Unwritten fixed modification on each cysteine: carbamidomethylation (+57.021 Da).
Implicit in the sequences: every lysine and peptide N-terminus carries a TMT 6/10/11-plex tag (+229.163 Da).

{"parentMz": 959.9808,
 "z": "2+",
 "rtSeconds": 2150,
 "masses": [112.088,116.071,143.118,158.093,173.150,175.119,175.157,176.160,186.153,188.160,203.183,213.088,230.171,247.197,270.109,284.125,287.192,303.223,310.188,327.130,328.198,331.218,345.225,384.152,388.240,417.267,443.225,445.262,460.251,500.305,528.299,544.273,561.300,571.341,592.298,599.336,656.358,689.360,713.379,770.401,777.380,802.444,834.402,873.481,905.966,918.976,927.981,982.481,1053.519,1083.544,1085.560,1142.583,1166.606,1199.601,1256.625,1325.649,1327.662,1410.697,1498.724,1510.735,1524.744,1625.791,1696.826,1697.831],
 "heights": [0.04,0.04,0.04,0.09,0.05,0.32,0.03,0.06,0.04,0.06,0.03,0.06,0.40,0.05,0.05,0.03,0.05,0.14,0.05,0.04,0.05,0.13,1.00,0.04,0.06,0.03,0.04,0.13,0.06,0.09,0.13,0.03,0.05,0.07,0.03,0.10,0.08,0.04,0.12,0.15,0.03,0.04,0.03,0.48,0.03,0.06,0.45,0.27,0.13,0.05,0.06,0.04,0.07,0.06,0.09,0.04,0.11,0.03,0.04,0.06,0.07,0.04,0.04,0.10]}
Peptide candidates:
1. TGGM[+15.9949]AGGGPDALQTDGLR (0.99)
Molecular formula: C75[13C]4H132N23[15N]O29S
Calculated monoisotopic mass: 1917.9417 Da
Share of listed intensity explained: 83%
Bonds covered: 15 of 17
Protein match: Synaptopodin-2 (Synpo2, Q91YE8)
Taxon: Mus musculus
Stretches of unproven order: P9-D10, G16-L17
Peak annotations:
| m/z | ion |
|---|---|
| 112.088 | imm(R-NH3) |
| 158.093 | y1-NH3 |
| 175.119 | y1 |
| 213.088 | int PD |
| 230.171 | whole tag |
| 270.109 | int GPD |
| 284.125 | int PDA |
| 303.223 | a1 |
| 327.130 | int GGPD |
| 328.198 | y3-NH3 |
| 331.218 | b1 |
| 345.225 | y3 |
| 388.240 | b2 |
| 417.267 | a3 |
| 443.225 | y4-NH3 |
| 445.262 | b3 |
| 460.251 | y4 |
| 528.299 | b4-CH4SO |
| 544.273 | y5-NH3 |
| 561.300 | y5 |
| 592.298 | b4 |
| 599.336 | b5-CH4SO |
| 656.358 | b6-CH4SO |
| 689.360 | y6 |
| 713.379 | b7-CH4SO |
| 770.401 | b8-CH4SO |
| 777.380 | b7 |
| 802.444 | y7 |
| 834.402 | b8 |
| 873.481 | y8 |
| 927.981 | parent-CH4SO²⁺ |
| 982.481 | b10-CH4SO |
| 1053.519 | b11-CH4SO |
| 1085.560 | y10 |
| 1142.583 | y11 |
| 1166.606 | b12-CH4SO |
| 1199.601 | y12 |
| 1256.625 | y13 |
| 1327.662 | y14 |
| 1410.697 | y15-CH4SO |
| 1510.735 | b15-CH4SO |
| 1524.744 | y17-CH4SO |

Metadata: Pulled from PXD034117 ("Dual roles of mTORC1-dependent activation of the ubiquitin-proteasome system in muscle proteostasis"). The sample was prepared from Mus musculus. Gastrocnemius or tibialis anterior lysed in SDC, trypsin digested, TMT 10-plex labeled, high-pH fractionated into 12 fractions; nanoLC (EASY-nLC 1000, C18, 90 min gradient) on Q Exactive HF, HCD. Sample conditions: material: skeletal muscle. For digestion, trypsin was used. The instrument was Q Exactive HF.